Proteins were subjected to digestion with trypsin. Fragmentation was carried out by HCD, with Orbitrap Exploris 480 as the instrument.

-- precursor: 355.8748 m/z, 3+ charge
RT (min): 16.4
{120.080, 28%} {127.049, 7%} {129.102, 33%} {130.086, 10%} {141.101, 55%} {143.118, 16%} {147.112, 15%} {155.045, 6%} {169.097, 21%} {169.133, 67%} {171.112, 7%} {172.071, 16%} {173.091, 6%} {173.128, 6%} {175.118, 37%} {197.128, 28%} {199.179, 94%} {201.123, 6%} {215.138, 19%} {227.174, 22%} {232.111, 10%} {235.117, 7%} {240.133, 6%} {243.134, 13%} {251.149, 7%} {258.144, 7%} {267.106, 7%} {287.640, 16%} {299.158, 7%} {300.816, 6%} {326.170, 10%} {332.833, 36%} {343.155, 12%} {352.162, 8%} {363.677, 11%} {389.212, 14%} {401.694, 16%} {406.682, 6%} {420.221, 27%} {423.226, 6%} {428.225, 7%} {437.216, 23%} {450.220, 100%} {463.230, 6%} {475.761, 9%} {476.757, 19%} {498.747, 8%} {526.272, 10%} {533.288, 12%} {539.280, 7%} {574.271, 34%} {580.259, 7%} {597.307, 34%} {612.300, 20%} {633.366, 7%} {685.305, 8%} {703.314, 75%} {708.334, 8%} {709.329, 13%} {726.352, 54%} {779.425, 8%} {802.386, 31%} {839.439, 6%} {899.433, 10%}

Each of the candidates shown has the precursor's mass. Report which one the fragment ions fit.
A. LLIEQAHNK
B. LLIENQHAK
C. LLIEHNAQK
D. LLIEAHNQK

Answer: D

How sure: firm, 99%
What each peak is: 129.102 y1-H2O | 130.086 y1-NH3 | 147.112 y1 | 199.179 a2 | 227.174 b2 | 258.144 y2-NH3 | 299.158 y5(2+) | 363.677 y6(2+) | 389.212 y3 | 420.221 y7(2+) | 476.757 y8(2+) | 526.272 y4 | 597.307 y5 | 708.334 y6-H2O | 709.329 y6-NH3 | 726.352 y6 | 839.439 y7